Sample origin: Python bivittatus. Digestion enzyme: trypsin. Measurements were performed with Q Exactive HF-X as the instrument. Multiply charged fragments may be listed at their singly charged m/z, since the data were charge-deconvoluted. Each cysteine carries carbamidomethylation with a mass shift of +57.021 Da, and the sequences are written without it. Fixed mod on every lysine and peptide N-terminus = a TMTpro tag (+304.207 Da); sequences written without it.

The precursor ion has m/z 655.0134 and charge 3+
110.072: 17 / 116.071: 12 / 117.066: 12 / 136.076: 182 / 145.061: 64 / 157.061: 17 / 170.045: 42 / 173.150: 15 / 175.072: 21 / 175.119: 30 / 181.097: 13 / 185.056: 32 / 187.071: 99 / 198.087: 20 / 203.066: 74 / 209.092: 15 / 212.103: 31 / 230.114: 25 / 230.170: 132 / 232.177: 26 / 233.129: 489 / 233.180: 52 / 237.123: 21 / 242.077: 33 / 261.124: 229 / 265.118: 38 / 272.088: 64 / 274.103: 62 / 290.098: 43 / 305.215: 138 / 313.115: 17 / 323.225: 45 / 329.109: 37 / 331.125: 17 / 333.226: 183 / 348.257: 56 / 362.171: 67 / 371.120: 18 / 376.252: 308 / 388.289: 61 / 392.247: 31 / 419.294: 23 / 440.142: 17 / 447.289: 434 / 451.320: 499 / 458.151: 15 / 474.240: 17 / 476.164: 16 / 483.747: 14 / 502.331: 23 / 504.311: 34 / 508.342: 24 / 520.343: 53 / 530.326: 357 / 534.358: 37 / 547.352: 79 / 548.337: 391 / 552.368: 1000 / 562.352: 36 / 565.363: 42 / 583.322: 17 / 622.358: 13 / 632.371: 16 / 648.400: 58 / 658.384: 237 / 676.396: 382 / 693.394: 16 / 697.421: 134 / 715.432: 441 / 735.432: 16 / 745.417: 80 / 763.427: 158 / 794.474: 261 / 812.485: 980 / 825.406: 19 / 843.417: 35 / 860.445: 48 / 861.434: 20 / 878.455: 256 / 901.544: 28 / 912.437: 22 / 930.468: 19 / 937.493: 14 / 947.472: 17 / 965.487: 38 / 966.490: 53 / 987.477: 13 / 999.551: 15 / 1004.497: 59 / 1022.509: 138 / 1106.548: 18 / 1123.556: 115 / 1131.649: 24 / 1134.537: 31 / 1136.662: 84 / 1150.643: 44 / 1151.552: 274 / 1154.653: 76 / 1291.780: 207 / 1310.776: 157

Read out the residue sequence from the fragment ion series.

Precursor m/z 655.0134, charge 3+, neutral mass 1962.018 Da.

Series: y; read from: C-terminus; start: water plus a proton (19.018):
y1 451.320: +432.302 = K(+304.21)
y2 552.368: +101.048 = T
y3 715.432: +163.064 = Y
y4 812.485: +97.053 = P
From the last y ion to the whole peptide (MH+): 1150.54 = an open gap

Series: b; read from: N-terminus; start: a proton (1.007):
b1 376.252: +375.245 = A with the terminal +304.21
b2 447.289: +71.037 = A
b3 548.337: +101.048 = T
b4 676.396: +128.059 = Q
b5 763.427: +87.031 = S
b6 878.455: +115.028 = D
b7 965.487: +87.032 = S
b8 1022.509: +57.022 = G
b9 1151.552: +129.043 = E

With a calculated mass of 1962.019 Da, AATQSDSGEPYTK is the matched peptide.

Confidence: 99%
Interpreted peaks: internal SG-CO (117.066), immonium Y (136.076), internal SG (145.061), internal SD-CO (175.072), internal SD-H2O (185.056), internal GE (187.071), internal SD (203.066), internal TQ-H2O (212.103), internal TQ (230.114), internal PY-CO (233.129), internal YT-CO (237.123), internal PY (261.124), internal YT (265.118), internal SDS-H2O (272.088), internal SGE (274.103), internal SDS (290.098), intact tag (305.215), internal QSD-H2O (313.115), internal QSD (331.125), a1 (348.257), internal PYT (362.171), b1 (376.252), a2 (419.294), b2 (447.289), y1 (451.320), a3 (520.343), b3-H2O (530.326), y2-H2O (534.358), b3 (548.337), y2 (552.368), a4 (648.400), b4-H2O (658.384), b4 (676.396), y3-H2O (697.421), y3 (715.432), a5 (735.432), b5-H2O (745.417), b5 (763.427), y4-H2O (794.474), y4 (812.485), b6-H2O (860.445), b6-NH3 (861.434), b6 (878.455), a7 (937.493), b7-H2O (947.472), b7 (965.487), b8-H2O (1004.497), b8 (1022.509), a9 (1123.556), b9 (1151.552)